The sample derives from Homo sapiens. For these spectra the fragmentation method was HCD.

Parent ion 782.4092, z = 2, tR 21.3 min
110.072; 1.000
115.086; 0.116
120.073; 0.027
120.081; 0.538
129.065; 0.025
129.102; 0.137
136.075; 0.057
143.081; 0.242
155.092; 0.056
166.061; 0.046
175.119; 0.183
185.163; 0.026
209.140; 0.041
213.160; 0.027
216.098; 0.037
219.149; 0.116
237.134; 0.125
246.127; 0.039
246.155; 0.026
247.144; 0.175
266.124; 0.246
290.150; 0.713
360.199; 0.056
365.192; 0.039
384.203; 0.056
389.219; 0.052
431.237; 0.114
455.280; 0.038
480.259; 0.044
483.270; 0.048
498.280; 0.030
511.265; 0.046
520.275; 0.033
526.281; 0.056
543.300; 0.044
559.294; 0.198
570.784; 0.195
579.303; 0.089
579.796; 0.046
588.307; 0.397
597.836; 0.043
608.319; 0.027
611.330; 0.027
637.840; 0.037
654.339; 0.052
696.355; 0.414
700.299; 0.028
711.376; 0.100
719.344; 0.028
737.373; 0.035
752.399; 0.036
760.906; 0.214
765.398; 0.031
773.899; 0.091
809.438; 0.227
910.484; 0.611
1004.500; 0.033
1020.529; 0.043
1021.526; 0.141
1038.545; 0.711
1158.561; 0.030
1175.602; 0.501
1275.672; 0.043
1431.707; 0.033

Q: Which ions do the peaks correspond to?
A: y1 +R = 175.119 | y2 +A = 246.155 | y3 +N = 360.199 | y4 +A = 431.237 | y5 +Q = 559.294 | y6 +H = 696.355 | y7 +L = 809.438 | y8 +T = 910.484 | y9 +Q = 1038.545 | y10 +H = 1175.602 | y10²⁺ = 588.307 | y11²⁺ +V = 637.840 | y12²⁺ +F = 711.376 | b1 +(+43.01)-V = 143.081 | b2 +F = 290.150 | b3 +V = 389.219 | b4 +H = 526.281 | b5 +Q = 654.339 | y9-H2O = 1020.529 | y9-NH3 = 1021.526 | y9-NH3²⁺ = 511.265 | y10-H2O²⁺ = 579.303 | y10-NH3²⁺ = 579.796 | b6-H2O = 737.373 | a1 = 115.086 | a4 = 498.280 | p-NH3²⁺ = 773.899 | internal VH-CO = 209.140 | internal FV-CO = 219.149 | internal VH = 237.134 | internal FV = 247.144 | internal HQ = 266.124 | internal VHQ = 365.192 | internal FVH = 384.203 | internal HQTL = 480.259 | Imm-H = 110.072 | Imm-F = 120.081

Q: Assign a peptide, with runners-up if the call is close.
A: (+43.01)-VFVHQTLHQANAR - high

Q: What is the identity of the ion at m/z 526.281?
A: Peak at m/z 526.281, assigned b4: the first 4 residues (VFVH), charge 1+.

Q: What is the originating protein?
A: Cytoplasmic dynein 1 heavy chain 1 (DYNC1H1, Q14204), residues 3148 to 3160.

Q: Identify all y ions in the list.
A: y1, y2, y3, y4, y5, y6, y7, y8, y9, y10, y11 and y12.

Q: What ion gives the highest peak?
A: The ion at m/z 110.072 is Imm-H, corresponding to the immonium ion of histidine.